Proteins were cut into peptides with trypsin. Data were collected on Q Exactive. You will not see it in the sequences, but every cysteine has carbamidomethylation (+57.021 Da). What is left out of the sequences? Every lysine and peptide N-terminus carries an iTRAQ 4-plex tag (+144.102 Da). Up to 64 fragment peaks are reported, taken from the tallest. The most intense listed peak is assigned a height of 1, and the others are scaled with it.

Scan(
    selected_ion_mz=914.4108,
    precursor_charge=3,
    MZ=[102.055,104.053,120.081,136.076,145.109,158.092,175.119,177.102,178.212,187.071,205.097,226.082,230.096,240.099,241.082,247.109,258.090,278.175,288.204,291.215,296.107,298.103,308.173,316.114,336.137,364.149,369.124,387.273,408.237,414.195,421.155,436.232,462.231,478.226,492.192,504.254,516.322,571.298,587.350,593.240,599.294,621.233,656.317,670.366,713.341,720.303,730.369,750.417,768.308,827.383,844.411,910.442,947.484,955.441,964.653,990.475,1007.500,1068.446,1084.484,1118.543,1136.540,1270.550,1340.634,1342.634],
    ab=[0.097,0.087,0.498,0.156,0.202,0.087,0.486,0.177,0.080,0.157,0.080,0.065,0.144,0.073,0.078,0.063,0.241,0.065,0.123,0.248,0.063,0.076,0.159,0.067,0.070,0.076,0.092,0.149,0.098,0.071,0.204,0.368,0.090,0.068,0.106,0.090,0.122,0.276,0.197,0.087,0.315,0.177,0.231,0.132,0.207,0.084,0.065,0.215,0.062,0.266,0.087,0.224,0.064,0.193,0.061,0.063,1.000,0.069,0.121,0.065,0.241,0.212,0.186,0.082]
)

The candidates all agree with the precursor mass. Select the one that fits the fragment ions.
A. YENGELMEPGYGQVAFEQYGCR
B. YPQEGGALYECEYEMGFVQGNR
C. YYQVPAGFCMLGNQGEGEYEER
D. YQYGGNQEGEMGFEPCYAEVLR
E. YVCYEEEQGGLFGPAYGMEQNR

Candidate D. Counting the matched b and y ions gives 2 for A, 2 for B, 3 for C, 19 for D and 2 for E.

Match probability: 0.99
Marked peaks:
175.119: y1
288.204: y2
387.273: y3
587.350: y5
750.417: y6
910.442: y7
1007.500: y8
504.254: y8++
1136.540: y9
1340.634: y11
308.173: b1
436.232: b2
599.294: b3
656.317: b4
713.341: b5
827.383: b6
955.441: b7
1084.484: b8
1270.550: b10
158.092: y1-NH3
990.475: y8-NH3
408.237: a2
571.298: a3
177.102: int GF-CO
187.071: int EG
205.097: int GF
230.096: int PC-CO
258.090: int PC
298.103: int EGE-H2O
316.114: int EGE
336.137: int MGF
364.149: int YAE
421.155: int PCY
492.192: int PCYA
621.233: int PCYAE
720.303: int PCYAEV
102.055: imm E
104.053: imm M
120.081: imm F
136.076: imm Y
145.109: whole tag